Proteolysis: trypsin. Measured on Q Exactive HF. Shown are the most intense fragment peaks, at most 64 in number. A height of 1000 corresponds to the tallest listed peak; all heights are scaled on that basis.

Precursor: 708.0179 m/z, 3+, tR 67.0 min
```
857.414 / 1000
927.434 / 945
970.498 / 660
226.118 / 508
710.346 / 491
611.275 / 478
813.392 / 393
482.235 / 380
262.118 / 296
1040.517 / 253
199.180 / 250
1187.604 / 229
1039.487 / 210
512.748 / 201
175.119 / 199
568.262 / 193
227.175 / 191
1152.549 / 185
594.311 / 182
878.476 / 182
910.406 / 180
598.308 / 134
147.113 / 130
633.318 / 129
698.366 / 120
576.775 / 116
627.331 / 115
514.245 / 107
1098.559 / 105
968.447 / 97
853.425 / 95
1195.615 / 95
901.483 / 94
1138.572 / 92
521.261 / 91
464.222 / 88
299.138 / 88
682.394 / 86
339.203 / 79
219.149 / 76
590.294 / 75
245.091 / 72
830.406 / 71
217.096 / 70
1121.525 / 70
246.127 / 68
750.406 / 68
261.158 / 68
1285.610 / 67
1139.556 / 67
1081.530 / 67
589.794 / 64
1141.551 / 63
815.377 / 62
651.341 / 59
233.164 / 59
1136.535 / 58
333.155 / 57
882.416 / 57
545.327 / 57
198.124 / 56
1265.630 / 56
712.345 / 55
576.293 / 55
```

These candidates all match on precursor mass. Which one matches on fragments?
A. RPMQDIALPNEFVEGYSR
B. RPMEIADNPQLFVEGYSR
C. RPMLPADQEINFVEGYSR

Option B, RPMEIADNPQLFVEGYSR. Number of matched b and y ions: 7 for A, 20 for B and 8 for C.

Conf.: 99%
Peak identities: y7 at 857.414; b8 at 927.434; y8 at 970.498; internal PQ at 226.118; y6 at 710.346; y5 at 611.275; b7 at 813.392; y4 at 482.235; b9^2+ at 512.748; y1 at 175.119; b10-NH3^2+ at 568.262; b10 at 1152.549; b8-NH3 at 910.406; y10^2+ at 598.308; b11^2+ at 633.318; b6 at 698.366; b10^2+ at 576.775; b5 at 627.331; b4 at 514.245; y9 at 1098.559; y10 at 1195.615; b8^2+ at 464.222; internal PQL at 339.203; y10-NH3^2+ isotope at 590.294; internal LF at 261.158; y9-NH3 at 1081.530; y10-NH3^2+ at 589.794; internal LF-CO at 233.164; internal PQ-CO at 198.124; b11 at 1265.630